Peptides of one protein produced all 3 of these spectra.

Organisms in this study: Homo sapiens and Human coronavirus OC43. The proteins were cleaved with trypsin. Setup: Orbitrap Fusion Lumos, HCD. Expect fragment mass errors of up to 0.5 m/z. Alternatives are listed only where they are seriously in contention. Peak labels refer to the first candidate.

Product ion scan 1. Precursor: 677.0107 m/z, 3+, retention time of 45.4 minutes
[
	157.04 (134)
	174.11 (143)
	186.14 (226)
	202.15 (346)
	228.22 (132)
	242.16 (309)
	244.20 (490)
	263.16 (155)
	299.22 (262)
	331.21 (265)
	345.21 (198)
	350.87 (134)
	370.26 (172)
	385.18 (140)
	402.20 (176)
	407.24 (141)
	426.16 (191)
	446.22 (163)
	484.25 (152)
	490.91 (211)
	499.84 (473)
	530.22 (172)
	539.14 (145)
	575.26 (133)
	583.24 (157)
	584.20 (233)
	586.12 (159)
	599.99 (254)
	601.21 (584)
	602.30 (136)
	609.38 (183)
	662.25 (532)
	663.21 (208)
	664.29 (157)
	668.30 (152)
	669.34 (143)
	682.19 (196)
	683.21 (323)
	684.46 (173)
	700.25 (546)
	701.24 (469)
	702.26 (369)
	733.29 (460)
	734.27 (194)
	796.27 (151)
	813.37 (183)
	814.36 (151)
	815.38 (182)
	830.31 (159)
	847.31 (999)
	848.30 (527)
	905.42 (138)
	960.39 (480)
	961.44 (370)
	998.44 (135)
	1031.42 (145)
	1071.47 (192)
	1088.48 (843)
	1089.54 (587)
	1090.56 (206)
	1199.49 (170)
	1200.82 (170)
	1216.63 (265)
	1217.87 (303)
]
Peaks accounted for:
a_2 174.11
b_2 202.15
y_2 244.20
y_3 345.21
b_4 402.20
y_4 446.22
b_10-H2O++ 490.91
b_10++ 499.84
b_5 530.22
y_5 575.26
b_6-NH3 584.20
b_6 601.21
b_6 isotope 602.30
y_6 662.25
y_6 isotope 663.21
b_7-H2O 682.19
b_7-NH3 683.21
b_7 700.25
y_7 733.29
y_7 isotope 734.27
b_8-NH3 796.27
b_8 813.37
y_8-NH3 830.31
y_8 847.31
y_8 isotope 848.30
y_18-H2O++ 905.42
y_9 960.39
y_9 isotope 961.44
b_10 998.44
y_10 1031.42
y_11-NH3 1071.47
y_11 1088.48
y_11 isotope 1089.54
y_12-NH3 1199.49
y_12 1216.63
Assignment: NSEAQAVIQGALNASETTPK [0.99]

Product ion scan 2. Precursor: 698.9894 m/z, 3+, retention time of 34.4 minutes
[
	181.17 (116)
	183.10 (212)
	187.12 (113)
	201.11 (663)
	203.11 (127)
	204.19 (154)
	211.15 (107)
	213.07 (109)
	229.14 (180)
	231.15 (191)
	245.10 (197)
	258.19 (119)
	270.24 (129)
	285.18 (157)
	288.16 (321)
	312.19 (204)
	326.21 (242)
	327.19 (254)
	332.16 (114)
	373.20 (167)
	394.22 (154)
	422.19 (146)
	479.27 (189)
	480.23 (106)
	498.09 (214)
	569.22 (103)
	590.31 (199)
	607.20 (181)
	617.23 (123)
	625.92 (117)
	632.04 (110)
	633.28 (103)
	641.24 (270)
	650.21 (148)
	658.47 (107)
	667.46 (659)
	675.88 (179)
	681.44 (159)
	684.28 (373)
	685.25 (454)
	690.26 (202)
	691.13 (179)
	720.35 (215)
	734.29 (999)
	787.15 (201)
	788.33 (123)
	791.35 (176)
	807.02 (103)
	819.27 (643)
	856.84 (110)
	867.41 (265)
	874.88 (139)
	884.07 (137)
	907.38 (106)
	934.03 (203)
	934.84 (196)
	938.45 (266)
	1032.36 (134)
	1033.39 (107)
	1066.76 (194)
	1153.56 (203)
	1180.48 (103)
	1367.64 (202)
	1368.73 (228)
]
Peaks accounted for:
a_2 201.11
b_2-H2O 211.15
b_2 229.14
b_3-H2O 312.19
y_3 394.22
y_9++ 590.31
y_10++ 641.24
y_5 650.21
y_11++ 684.28
y_12++ 734.29
y_14++ 819.27
y_16++ 934.03
y_8 1032.36
y_8 isotope 1033.39
y_11 1367.64
Assignment: EVTEGIVSTFNMHQQSC(+57.02)K [0.99]

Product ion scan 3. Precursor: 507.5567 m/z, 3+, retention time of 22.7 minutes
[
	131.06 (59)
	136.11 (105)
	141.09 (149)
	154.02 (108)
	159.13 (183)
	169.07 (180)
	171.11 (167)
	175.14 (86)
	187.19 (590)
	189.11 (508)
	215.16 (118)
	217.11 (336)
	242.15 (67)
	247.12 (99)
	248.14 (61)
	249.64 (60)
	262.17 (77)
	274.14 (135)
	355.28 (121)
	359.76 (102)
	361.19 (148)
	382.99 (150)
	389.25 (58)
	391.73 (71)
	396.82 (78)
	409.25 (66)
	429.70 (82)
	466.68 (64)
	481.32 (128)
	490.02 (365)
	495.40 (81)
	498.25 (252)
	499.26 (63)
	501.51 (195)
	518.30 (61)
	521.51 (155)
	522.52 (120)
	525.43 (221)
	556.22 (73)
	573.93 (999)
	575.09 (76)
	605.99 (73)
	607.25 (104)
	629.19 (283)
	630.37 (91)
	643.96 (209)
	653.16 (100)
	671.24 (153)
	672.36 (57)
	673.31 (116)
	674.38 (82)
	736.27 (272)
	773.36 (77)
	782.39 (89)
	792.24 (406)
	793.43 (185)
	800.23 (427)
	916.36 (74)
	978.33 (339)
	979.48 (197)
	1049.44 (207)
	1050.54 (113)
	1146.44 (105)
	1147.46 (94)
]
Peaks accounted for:
imm. Y 136.11
imm. W 159.13
y_1 175.14
a_2 189.11
b_2 217.11
y_4++ 249.64
b_3 274.14
y_3 361.19
y_9+++ 382.99
y_6++ 396.82
y_7++ 490.02
y_4 498.25
y_4 isotope 499.26
parent-H2O+++ 501.51
y_8++ 525.43
y_9++ 573.93
y_5 629.19
y_5 isotope 630.37
y_11-H2O++ 643.96
y_11++ 653.16
y_6 792.24
y_6 isotope 793.43
y_7 978.33
y_7 isotope 979.48
y_8 1049.44
y_8 isotope 1050.54
y_9 1146.44
y_9 isotope 1147.46
Assignment: SEGTPAWYMHGER [0.99]

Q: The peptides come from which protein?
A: Neuron navigator 1 (NAV1, Q8NEY1, Homo sapiens).